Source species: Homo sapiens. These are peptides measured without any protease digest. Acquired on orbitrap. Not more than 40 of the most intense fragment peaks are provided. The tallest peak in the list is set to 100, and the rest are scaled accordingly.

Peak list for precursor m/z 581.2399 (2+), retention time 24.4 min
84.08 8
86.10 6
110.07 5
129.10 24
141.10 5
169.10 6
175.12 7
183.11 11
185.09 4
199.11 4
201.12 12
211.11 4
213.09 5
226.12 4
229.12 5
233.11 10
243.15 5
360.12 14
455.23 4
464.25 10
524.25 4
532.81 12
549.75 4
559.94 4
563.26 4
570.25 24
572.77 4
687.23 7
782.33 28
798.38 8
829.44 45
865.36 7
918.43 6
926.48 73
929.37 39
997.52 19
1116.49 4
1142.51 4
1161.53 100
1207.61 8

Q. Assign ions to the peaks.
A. 929.37 (b8); 782.33 (b7); 570.25 (b5); 360.12 (internal PDM(ox)); 233.11 (y2); 84.08 (K-NH3 immonium); 687.23 (internal PDDPDM(ox)); 243.15 (b2); 455.23 (b4); 226.12 (b2-NH3)

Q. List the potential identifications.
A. KNPDDPDM(ox)VD
Est. probability: 99%

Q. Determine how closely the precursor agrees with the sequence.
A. m/z calculated: 581.2401. Resulting error: -0.3 ppm.

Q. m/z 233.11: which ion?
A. The ion observed at m/z 233.11 is y2. It represents the last 2 residues (VD), charge 1+.

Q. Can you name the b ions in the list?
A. b2, b4, b5, b7 and b8.